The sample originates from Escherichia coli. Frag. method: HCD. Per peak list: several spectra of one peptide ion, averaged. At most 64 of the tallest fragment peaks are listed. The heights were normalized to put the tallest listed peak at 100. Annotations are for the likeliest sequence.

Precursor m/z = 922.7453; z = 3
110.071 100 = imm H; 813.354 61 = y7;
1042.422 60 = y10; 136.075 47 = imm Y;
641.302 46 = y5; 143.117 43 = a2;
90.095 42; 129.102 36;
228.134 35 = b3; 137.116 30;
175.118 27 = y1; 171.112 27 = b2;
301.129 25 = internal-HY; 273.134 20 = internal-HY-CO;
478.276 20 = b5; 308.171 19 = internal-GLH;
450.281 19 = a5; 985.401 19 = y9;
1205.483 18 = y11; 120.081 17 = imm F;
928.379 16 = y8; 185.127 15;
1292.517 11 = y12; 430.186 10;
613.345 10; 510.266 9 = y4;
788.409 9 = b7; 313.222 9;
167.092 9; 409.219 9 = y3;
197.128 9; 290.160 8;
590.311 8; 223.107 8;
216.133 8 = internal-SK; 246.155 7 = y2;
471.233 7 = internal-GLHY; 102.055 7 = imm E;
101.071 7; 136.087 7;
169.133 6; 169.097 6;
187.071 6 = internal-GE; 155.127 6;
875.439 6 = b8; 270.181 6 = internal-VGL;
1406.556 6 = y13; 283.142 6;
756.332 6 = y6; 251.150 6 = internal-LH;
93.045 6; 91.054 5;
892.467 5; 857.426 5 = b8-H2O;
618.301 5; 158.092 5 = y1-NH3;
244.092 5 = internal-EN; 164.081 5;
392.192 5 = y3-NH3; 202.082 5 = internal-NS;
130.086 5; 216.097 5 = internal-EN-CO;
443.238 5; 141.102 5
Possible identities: {"AVGLHYFSKGNGENSYGGN(+0.98)GDMTYAR": "almost certain"}
Elemental formula: C119H172N34O41S
Bond coverage: 18 of 25
Taxon: Escherichia coli
Order not fixed by the main ion series: A1-V2, L4-H5, Y6-F7, K9-E13